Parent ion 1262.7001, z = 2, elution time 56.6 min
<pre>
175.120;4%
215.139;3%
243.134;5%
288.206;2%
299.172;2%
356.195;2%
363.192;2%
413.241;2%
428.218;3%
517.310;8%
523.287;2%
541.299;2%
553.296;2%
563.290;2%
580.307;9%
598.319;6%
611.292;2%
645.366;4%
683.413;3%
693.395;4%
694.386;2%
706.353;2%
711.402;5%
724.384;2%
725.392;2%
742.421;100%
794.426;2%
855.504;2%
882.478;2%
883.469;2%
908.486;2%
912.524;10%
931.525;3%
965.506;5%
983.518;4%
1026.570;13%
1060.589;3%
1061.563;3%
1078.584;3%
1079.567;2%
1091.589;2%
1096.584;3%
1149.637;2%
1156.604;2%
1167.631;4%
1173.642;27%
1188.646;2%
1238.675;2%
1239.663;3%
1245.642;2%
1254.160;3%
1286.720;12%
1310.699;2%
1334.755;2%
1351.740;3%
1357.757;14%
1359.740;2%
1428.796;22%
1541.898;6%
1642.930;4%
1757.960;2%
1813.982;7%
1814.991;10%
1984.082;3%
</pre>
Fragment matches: 175.120: y1, 215.139: a2, 243.134: b2, 288.206: y2, 299.172: internal-IGQ, 356.195: internal-IGQG, 413.241: b4, 517.310: y5, 523.287: b5-18, 541.299: b5, 580.307: b6-18, 598.319: b6, 645.366: y7, 683.413: a7, 693.395: b7-18, 694.386: b7-17, 711.402: b7, 725.392: y8-17, 742.421: y8, 855.504: y9, 882.478: b9, 912.524: y10, 965.506: b10-18, 983.518: b10, 1026.570: y11, 1078.584: b11-18, 1079.567: b11-17, 1096.584: b11, 1149.637: b12-18, 1156.604: y12-17, 1167.631: b12, 1173.642: y12, 1238.675: b13, 1286.720: y13, 1334.755: b14-17, 1351.740: b14, 1357.757: y14, 1428.796: y15, 1541.898: y16, 1642.930: y17, 1813.982: y19, 1814.991: y19 isotope, 1984.082: y21
Call: ELIGQGIGNTIAAIFNGIPGAGATIR, high
Elemental formula: C112H186N32O34 | Calculated monoisotopic mass: 2523.3809 Da | Intensity explained: 88% | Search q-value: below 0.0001 | Protein: Sulphate transporter (Celly_1150, F0RFN0)

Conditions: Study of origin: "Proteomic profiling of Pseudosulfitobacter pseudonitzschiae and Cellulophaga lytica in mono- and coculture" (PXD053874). Species listed for the study: Cellulophaga lytica and Pseudosulfitobacter pseudonitzschiae. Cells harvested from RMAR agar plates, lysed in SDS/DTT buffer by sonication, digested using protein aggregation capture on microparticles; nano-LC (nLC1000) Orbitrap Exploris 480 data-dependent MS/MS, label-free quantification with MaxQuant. Sample details: material: cells from agar colonies; medium: RMAR agar (1.2% agar). The digestion used trypsin. Fragmentation was carried out by HCD, with Orbitrap Exploris 480 as the instrument.